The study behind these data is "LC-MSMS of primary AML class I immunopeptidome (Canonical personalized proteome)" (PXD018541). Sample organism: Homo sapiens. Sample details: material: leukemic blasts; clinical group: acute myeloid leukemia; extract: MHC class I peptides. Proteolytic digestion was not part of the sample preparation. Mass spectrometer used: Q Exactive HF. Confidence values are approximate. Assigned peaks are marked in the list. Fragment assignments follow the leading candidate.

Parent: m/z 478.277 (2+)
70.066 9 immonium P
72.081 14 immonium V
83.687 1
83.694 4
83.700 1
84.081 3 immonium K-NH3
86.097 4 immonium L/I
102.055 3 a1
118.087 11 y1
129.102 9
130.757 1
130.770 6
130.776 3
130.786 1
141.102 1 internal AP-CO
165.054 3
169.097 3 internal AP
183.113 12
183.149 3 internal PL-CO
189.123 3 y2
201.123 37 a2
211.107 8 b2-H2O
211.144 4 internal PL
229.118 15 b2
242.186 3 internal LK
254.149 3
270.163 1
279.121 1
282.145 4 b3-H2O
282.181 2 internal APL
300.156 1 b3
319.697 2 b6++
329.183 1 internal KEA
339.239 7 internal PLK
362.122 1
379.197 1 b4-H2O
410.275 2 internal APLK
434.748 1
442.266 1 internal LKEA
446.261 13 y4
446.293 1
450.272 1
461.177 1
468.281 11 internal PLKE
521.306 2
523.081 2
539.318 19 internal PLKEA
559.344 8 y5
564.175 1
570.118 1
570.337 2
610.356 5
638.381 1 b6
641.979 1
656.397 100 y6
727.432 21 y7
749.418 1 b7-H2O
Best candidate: EVAPLKEAV
Chance of being right: 99%
Other contenders: none
Mods: none
Formula: C43H74N10O14
Explained intensity: 82%
Cleavages seen: 7 of 8
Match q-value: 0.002
Residues the ladder does not order: E1-V2